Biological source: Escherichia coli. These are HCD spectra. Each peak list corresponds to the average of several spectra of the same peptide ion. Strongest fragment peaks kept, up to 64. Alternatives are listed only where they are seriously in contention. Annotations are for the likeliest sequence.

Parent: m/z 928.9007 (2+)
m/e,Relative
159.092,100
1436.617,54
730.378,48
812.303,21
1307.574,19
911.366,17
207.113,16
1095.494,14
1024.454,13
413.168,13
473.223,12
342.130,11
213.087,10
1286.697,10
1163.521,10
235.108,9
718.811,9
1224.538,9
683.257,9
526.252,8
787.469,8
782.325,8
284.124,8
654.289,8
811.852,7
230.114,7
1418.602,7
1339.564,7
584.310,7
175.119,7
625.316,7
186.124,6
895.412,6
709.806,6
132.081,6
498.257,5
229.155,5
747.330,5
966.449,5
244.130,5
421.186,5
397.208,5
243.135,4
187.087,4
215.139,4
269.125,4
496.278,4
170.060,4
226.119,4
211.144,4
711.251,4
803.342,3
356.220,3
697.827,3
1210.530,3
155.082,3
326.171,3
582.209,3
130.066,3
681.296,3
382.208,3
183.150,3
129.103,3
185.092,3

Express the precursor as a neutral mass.
With 1.00728 as the proton mass, (m/z − 1.00728) × 2 = 1855.787 Da.

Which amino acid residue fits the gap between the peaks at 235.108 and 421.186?
Difference 186.078, in line with tryptophan (W) (residue mass 186.079).

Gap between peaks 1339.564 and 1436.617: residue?
A difference of 97.053 is observed; it matches proline (P), residue mass 97.053.

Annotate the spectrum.
y1 175.119 | y3 711.251 | y4 812.303 | y5 911.366 | y6 1024.454 | y7 1095.494 | y8 1224.538 | y9 1339.564 | y10 1436.617 | y10^2 718.811 | y11^2 811.852 | b2 235.108 | b3 421.186 | y10-H2O 1418.602 | y10-H2O^2 709.806 | y11-NH3^2 803.342 | a2 207.113 | PD-CO internal 185.092 | PD internal 213.087 | TQ internal 230.114 | PDE internal 342.130 | PDEA internal 413.168 | PDEAL internal 526.252 | PDEALV internal 625.316 | W immonium 159.092

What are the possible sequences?
1) SFWPDEALVTQC(gsh)R - 99%

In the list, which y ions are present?
y1, y3, y4, y5, y6, y7, y8, y9, y10 and y11.

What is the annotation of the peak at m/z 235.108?
The m/z 235.108 peak is b2, meaning the first 2 residues (SF), charge 1+.

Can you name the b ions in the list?
b2 and b3.